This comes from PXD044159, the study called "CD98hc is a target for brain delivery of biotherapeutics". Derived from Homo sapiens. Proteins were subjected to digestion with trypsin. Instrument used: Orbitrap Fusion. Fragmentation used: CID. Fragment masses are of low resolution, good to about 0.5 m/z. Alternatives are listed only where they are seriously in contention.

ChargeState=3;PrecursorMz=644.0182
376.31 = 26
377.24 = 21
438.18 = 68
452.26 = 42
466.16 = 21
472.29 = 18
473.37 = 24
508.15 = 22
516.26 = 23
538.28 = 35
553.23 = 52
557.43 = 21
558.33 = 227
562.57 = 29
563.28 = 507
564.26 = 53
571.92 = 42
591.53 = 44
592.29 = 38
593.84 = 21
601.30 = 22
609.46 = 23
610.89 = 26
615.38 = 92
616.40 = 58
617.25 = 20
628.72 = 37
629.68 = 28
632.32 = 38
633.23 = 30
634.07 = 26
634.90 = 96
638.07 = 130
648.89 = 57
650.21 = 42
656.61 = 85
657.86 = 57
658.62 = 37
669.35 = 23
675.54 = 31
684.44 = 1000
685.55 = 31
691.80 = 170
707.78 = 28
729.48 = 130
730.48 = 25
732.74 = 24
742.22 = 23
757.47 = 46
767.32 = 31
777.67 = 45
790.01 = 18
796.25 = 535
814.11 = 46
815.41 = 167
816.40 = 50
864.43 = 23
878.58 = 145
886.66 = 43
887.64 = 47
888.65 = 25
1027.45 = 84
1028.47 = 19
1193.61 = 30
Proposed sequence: (+229.16)-FAN(+0.98)SPRPDLWVLER 99%
Mods: a TMT 6/10/11-plex tag on the N-terminus and deamidation on N3
Chemical formula: C86[13C]4H137N22[15N]O24
Calculated mass: 1929.0311 Da
Backbone bonds with an ion: 7 of 13
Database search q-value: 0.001
Order not shown by the fragments: F1-N3, P5-R6, P7-D8, L9-W10, L12-E13
Peak annotations:
ion	m/z
y11^2+	684.44
b3	563.28
b8^2+	558.33
y6	815.41
b13^2+	878.58
b5-H2O	729.48
precursor-H2O^3+	638.07
y8	1027.45
b3 13C	564.26
y6 13C	816.40
b11^2+	757.47
b4	650.21
b10^2+	707.78
b5-H2O 13C	730.48
y4	516.26
y8 13C	1028.47